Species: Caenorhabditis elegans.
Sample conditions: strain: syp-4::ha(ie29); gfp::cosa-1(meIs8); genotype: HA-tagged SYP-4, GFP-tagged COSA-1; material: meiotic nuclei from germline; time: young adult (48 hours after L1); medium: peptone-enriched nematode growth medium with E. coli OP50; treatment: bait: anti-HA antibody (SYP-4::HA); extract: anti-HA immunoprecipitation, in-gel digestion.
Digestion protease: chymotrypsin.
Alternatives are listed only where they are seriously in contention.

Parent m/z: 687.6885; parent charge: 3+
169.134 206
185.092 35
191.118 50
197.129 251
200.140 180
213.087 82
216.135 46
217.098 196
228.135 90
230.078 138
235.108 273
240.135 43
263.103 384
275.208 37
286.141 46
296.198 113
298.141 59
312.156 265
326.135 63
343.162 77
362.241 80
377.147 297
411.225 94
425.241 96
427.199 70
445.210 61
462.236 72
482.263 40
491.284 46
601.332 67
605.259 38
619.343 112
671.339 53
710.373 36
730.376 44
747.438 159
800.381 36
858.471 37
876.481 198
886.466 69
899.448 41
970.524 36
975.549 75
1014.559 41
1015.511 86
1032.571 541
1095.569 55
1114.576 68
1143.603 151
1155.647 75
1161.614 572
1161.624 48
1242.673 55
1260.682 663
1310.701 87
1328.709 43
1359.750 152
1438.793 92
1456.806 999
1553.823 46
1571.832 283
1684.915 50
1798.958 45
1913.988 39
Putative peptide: FDNIDPVVEGVEKQESKK [99%]
Formula: C90H145N23O32 | Monoisotopic mass: 2060.0426 Da | Precursor error: +0.5 ppm | Explained intensity: 84% | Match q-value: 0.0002
Peak annotations: 275.208 = y(2), 362.241 = y(3), 491.284 = y(4), 619.343 = y(5), 747.438 = y(6), 876.481 = y(7), 975.549 = y(8), 1032.571 = y(9), 1161.614 = y(10), 1260.682 = y(11), 1359.750 = y(12), 1456.806 = y(13), 1571.832 = y(14), 1684.915 = y(15), 1798.958 = y(16), 1913.988 = y(17), 263.103 = b(2), 377.147 = b(3), 605.259 = b(5), 601.332 = y(5)-H2O, 858.471 = y(7)-H2O, 1014.559 = y(9)-H2O, 1143.603 = y(10)-H2O, 1242.673 = y(11)-H2O, 1438.793 = y(13)-H2O, 1553.823 = y(14)-H2O, 235.108 = a(2), 169.134 = internal PV-CO, 185.092 = internal DP-CO, 197.129 = internal PV, 200.140 = internal NI-CO, 213.087 = internal DP, 216.135 = internal SK, 228.135 = internal NI, 230.078 = internal DN, 286.141 = internal VEG, 296.198 = internal PVV, 312.156 = internal DPV, 343.162 = internal DNI, 411.225 = internal DPVV, 425.241 = internal IDPV, 482.263 = internal PVVEG